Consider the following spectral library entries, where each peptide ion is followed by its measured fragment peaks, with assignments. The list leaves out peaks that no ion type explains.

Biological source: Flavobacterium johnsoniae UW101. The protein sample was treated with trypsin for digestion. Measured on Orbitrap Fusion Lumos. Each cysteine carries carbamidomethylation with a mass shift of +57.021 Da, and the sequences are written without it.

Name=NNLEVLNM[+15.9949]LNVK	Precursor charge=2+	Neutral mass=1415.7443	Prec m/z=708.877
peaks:
129.1016(14) y1-H2O
147.1122(14) y1
212.0662(26) b2-NH3
229.0925(100) b2
325.1493(24) b3-NH3
342.1765(32) b3
360.2242(22) y3
375.1674(14) internal LNM[+15.9949]
471.2206(18) b4
734.3875(24) y6
783.4725(32) y7-CH4SO
847.4679(56) y7
882.5425(25) y8-CH4SO
946.5335(35) y8
1011.5815(21) y9-CH4SO
1075.5812(26) y9
Estimated confidence: 99%

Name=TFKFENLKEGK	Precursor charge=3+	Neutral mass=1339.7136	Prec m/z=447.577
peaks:
120.0801(37) F immonium
129.1015(100) y1-H2O
130.0854(6) y1-NH3
147.1121(9) y1
186.1229(4) y2-H2O
204.1335(21) y2
221.1278(92) a2
242.1859(4) internal LK
249.1227(15) b2
276.1702(11) internal FK
277.1176(7) internal FE
315.1656(18) y3-H2O
333.1760(15) y3
357.1759(4) internal ENL
391.1602(7) internal FEN
405.2115(4) internal KFE
413.8947(3) y10+++
443.2610(3) y4-H2O
461.2712(14) y4
474.2457(3) y8-NH3++
482.7576(12) y8++
504.2448(5) internal FENL
537.8008(4) y9-H2O++
538.2961(9) y9-NH3++
546.8050(16) y9++
574.3546(10) y5
671.3757(3) y6-NH3
688.3969(14) y6
799.4321(6) y7-H2O
800.4164(5) y7-NH3
817.4391(15) y7
946.4931(3) y8-H2O
947.4878(6) y8-NH3
964.5079(27) y8
Estimated confidence: 99%

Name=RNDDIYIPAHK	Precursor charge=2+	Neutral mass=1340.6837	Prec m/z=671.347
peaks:
129.1014(18) y1-H2O
130.0854(5) y1-NH3
136.0751(7) Y immonium
147.1119(13) y1
209.1021(4) internal AH
266.1601(21) y2-H2O
284.1706(42) y2
306.1550(11) internal PAH
386.1768(13) b3
434.2500(12) y4-H2O
452.2599(55) y4
501.2038(27) b4
565.3455(4) y5
598.2922(6) b10++
614.2866(11) b5
662.3412(6) precursor-H2O++
749.3531(5) a6
760.3247(4) b6-NH3
777.3499(47) b6
841.4883(4) y7
862.4381(45) a7
873.4109(5) b7-NH3
890.4333(90) b7
956.5184(4) y8
987.4874(5) b8
1030.5275(46) a9
1041.4933(7) b9-NH3
1058.5223(100) b9
1167.5812(4) y10-H2O
1195.5804(7) b10
Estimated confidence: 99%

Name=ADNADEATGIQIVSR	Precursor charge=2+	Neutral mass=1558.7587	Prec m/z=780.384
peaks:
158.0917(9) y1-NH3
159.0757(5) a2
175.1183(10) y1
186.0866(13) internal NA
187.0705(13) b2
230.0764(10) internal DN
245.0762(4) internal DE
245.1238(3) y2-NH3
262.1501(25) y2
283.1028(6) b3-H2O
284.0869(5) b3-NH3
298.1026(3) internal ADE-H2O
299.1704(4) internal GIQ
301.1135(40) b3
316.1130(8) internal ADE
344.1554(9) a4
354.1400(3) b4-H2O
355.1242(3) b4-NH3
361.2186(22) y3
372.1502(15) b4
416.1399(4) internal DNAD
430.1551(3) internal NADE
470.1505(7) b5-NH3
474.3020(16) y4
487.1769(9) b5
585.3342(4) y5-NH3
598.2085(3) b6-H2O
599.1937(6) b6-NH3
602.3605(34) y5
616.2189(5) b6
669.2489(3) b7-H2O
670.2310(4) b7-NH3
715.4439(14) y6
772.4651(84) y7
855.5039(4) y8-H2O
873.5126(100) y8
926.5401(8) y9-H2O
944.5494(100) y9
1055.5797(18) y10-H2O
1073.5906(65) y10
1170.6074(10) y11-H2O
1188.6176(88) y11
1259.6542(28) y12
Estimated confidence: 99%